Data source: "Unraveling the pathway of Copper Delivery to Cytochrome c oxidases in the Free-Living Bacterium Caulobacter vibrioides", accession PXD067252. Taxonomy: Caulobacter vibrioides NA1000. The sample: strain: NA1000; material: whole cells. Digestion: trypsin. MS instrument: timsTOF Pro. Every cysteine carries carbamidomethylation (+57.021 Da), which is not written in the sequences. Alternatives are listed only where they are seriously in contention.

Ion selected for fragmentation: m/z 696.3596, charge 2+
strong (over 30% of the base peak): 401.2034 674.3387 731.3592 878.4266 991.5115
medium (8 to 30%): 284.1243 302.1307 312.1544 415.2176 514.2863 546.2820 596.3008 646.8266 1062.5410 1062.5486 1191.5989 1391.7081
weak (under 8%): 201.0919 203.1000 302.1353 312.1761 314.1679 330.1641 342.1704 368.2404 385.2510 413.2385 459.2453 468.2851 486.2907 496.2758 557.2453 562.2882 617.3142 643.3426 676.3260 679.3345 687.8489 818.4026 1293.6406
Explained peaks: 312.1761 is y2 | 459.2453 is y3 | 546.2820 is y4 | 617.3142 is y5 | 674.3387 is y6 | 731.3592 is y7 | 878.4266 is y8 | 991.5115 is y9 | 1062.5486 is y10 | 1191.5989 is y11 | 596.3008 is y11^2 | 646.8266 is y12^2 | 330.1641 is b3 | 401.2034 is b4 | 514.2863 is b5 | 312.1544 is b3-H2O | 496.2758 is b5-H2O | 643.3426 is b6-H2O | 1062.5410 is b11-H2O | 486.2907 is a5 | 687.8489 is precursor-NH3^2 | 1391.7081 is precursor | 284.1243 is int(TEA-H2O) | 302.1353 is int(TEA) | 415.2176 is int(TEAL)
Proposed peptide: VTEALFGGASFHR
Reliability: very strong, 99%
Modifications: none; Theoretical neutral mass: 1390.6993 Da; Precursor mass error: +3.8 ppm; Explained intensity: 86%; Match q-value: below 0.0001; Protein match: Acyl-CoA dehydrogenase, short-chain specific (CCNA_02129, A0A0H3C889); Protein positions: 356-368; Taxon: Caulobacter vibrioides; Neutral mass: 1390.705 Da; Order not shown by the fragments: H12-R13